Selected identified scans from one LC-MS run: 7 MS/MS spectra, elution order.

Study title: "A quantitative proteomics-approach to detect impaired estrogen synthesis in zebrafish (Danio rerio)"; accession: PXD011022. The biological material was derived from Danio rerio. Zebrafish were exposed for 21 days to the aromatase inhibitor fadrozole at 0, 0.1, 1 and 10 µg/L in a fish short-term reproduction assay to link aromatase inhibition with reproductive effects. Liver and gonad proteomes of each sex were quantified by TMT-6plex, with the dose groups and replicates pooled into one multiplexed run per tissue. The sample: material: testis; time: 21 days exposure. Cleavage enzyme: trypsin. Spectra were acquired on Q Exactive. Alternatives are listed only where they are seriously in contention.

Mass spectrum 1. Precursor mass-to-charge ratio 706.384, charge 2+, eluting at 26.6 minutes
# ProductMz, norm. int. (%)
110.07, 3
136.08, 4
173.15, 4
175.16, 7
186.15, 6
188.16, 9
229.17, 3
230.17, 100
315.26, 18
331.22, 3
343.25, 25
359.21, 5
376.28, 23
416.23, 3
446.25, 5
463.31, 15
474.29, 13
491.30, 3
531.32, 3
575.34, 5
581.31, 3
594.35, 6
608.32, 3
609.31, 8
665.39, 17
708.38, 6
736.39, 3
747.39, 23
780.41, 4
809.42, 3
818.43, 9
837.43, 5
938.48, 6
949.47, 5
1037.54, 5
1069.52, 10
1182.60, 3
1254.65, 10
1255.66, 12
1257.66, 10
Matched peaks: y1 at 376.28, y2 at 463.31, y3 at 594.35, y4 at 665.39, y5 at 780.41, y6 at 837.43, y7 at 938.48, y8 at 1069.52, b1 at 343.25, b2 at 474.29, b3 at 575.34, b5 at 747.39, b6 at 818.43, b7 at 949.47, a1 at 315.26, cleaved tag at 230.17
ID: [TMT6plex]-IMTGDAMSK[TMT6plex], 99%
Calculated mass: 1410.7617 Da
Share of listed intensity explained: 70%
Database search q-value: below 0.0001

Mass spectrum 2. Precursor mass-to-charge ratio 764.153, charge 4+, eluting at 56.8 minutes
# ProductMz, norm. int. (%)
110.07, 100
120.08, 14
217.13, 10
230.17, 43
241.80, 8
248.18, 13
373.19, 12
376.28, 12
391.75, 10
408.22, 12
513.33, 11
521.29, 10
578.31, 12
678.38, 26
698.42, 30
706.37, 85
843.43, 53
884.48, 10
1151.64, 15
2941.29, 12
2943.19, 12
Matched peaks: y1 at 376.28, y2 at 513.33, y5 at 698.42, y7 at 884.48, y10 at 1151.64, b2 at 521.29, b3 at 578.31, b4 at 706.37, b5 at 843.43, a4 at 678.38, int PFQ at 373.19, immonium H at 110.07, immonium F at 120.08, cleaved tag at 230.17
ID: [TMT6plex]-YQGQHVPGSPFQFTVGPLGEGGAHK[TMT6plex], 90%
Calculated mass: 3052.5925 Da
Share of listed intensity explained: 85%
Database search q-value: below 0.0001

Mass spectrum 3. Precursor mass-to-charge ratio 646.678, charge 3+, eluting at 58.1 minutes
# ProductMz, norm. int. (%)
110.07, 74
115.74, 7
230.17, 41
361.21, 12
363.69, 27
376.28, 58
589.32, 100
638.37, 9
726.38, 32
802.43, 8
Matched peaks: y1 at 376.28, y3 at 638.37, b1 at 361.21, b3 at 589.32, b4 at 726.38, b4++ at 363.69, immonium H at 110.07, cleaved tag at 230.17
ID: [TMT6plex]-MIDHLQTTMFDK[TMT6plex], 90%
Calculated mass: 1937.0156 Da
Share of listed intensity explained: 96%
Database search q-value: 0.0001

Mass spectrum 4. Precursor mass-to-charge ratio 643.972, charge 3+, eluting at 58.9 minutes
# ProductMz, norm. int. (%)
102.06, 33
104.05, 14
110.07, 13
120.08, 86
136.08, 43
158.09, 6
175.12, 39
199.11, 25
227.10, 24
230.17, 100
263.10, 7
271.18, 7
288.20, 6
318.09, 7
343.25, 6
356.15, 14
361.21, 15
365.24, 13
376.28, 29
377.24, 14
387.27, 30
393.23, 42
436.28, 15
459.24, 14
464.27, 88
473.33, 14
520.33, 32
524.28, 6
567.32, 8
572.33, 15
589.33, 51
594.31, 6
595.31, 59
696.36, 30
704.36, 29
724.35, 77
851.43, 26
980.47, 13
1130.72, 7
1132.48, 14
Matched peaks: y1 at 175.12, y2 at 288.20, y3 at 387.27, y5 at 589.33, y6 at 704.36, y7 at 851.43, y8 at 980.47, b1 at 393.23, b2 at 464.27, b3 at 595.31, b4 at 724.35, y1-NH3 at 158.09, y2-NH3 at 271.18, a1 at 365.24, a2 at 436.28, a3 at 567.32, a4 at 696.36, int EP-CO at 199.11, int EP at 227.10, int FD at 263.10, int DSD at 318.09, int EPE at 356.15, immonium E at 102.06, immonium M at 104.05, immonium F at 120.08, immonium Y at 136.08, cleaved tag at 230.17
ID: [TMT6plex]-YAMEPEEFDSDVLR, 99%
Calculated mass: 1928.9029 Da
Share of listed intensity explained: 83%
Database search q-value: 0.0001

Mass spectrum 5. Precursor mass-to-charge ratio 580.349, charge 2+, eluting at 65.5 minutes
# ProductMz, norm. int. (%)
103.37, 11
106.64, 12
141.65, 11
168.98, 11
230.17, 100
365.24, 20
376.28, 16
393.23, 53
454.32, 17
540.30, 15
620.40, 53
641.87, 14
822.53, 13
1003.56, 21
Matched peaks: y1 at 376.28, y3 at 620.40, b4 at 540.30, cleaved tag at 230.17
ID: [Acetyl]-MPRIMIK[TMT6plex], 85%
Calculated mass: 1158.6820 Da
Share of listed intensity explained: 50%
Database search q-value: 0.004

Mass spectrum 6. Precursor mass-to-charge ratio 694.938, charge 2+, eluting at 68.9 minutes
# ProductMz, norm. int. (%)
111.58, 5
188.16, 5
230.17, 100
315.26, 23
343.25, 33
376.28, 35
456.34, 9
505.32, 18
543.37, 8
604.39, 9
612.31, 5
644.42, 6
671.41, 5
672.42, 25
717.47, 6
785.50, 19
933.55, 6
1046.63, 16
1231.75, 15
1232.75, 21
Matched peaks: y1 at 376.28, y2 at 505.32, y3 at 604.39, y4 at 717.47, y6 at 933.55, y7 at 1046.63, b1 at 343.25, b2 at 456.34, b3 at 543.37, b4 at 672.42, b5 at 785.50, a1 at 315.26, a4 at 644.42, cleaved tag at 230.17
ID: [TMT6plex]-LLSEIVEK[TMT6plex], 98%
Calculated mass: 1387.8692 Da
Share of listed intensity explained: 85%
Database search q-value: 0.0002

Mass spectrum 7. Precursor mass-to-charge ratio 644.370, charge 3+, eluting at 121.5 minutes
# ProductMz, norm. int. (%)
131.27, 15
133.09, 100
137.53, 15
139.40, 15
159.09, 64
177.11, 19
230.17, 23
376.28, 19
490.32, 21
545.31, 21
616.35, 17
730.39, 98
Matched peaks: y1 at 376.28, y2 at 490.32, b3 at 545.31, b4 at 616.35, b5 at 730.39, immonium W at 159.09, cleaved tag at 230.17
ID: [TMT6plex]-SDIANILDWALNK[TMT6plex], 90%
Calculated mass: 1930.0930 Da
Share of listed intensity explained: 62%
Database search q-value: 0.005